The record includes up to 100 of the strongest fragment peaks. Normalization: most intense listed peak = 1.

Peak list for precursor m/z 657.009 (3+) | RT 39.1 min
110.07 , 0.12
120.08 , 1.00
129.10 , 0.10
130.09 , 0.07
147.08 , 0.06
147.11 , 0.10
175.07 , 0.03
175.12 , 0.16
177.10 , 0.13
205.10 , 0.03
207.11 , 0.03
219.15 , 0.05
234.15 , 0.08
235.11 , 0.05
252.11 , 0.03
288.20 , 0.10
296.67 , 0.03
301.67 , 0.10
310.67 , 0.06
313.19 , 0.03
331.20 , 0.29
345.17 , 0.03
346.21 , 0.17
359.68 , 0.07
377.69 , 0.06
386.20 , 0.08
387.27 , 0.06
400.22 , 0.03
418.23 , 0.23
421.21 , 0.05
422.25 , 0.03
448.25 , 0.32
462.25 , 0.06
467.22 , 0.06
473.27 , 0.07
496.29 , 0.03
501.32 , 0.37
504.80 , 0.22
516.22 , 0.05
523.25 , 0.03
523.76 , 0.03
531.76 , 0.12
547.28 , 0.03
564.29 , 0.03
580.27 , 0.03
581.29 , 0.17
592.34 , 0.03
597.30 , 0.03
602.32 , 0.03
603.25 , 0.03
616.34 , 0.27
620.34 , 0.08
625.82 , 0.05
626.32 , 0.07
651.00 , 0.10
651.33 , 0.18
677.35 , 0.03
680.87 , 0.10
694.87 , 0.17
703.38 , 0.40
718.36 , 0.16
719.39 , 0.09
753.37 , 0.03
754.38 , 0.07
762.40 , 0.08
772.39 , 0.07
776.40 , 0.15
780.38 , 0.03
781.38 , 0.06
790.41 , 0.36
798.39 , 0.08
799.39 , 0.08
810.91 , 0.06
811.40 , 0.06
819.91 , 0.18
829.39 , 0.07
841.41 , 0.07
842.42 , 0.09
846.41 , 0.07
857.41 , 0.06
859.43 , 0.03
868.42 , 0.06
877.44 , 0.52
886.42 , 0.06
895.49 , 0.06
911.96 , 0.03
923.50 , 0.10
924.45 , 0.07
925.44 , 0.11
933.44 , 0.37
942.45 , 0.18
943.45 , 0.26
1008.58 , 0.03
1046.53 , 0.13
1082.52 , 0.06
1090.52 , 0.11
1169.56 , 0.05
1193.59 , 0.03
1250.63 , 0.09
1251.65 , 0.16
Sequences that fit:
#1 RGMKFVGFISQHYSPSK: 0.99
Mods: none
Molecular formula: C90H137N25O23S
Monoisotopic mass: 1968.0040 Da
Backbone bonds with an ion: 14 of 16
Organism: Homo sapiens
Order not shown by the fragments: R1-M3
Annotation: 147.11: y1; 234.15: y2; 331.20: y3; 418.23: y4; 581.29: y5; 718.36: y6; 359.68: y6^2+; 846.41: y7; 933.44: y8; 467.22: y8^2+; 1046.53: y9; 523.76: y9^2+; 1193.59: y10; 597.30: y10^2+; 1250.63: y11; 625.82: y11^2+; 345.17: b3; 473.27: b4; 620.34: b5; 310.67: b5^2+; 923.50: b8; 462.25: b8^2+; 1251.65: b11; 694.87: b12^2+; 776.40: b13^2+; 819.91: b14^2+; 911.96: b16^2+; 129.10: y1-18; 130.09: y1-17; 313.19: y3-18; 400.22: y4-18; 829.39: y7-17; 602.32: b5-18; 301.67: b5-18^2+; 810.91: b14-18^2+; 811.40: b14-17^2+; 859.43: b15-18^2+; 592.34: a5; 895.49: a8; 651.00: precursor-18^3+; 651.33: precursor-17^3+; 177.10: GF-28 internal; 205.10: GF internal; 516.22: SQHY internal; 110.07: immonium H; 120.08: immonium F; 626.32: y11^2+ M+1
Probably mixed in: LAQHNSFSGFSSSDNVLR [z=3] - 175.12: y1; 288.20: y2; 387.27: y3; 501.32: y4; 564.29: b5; 616.34: y5; 703.38: y6; 790.41: y7; 798.39: b7; 877.44: y8; 942.45: b9

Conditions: Taxon: Homo sapiens. Peptides were produced with trypsin as the protease. For these spectra the fragmentation method was HCD.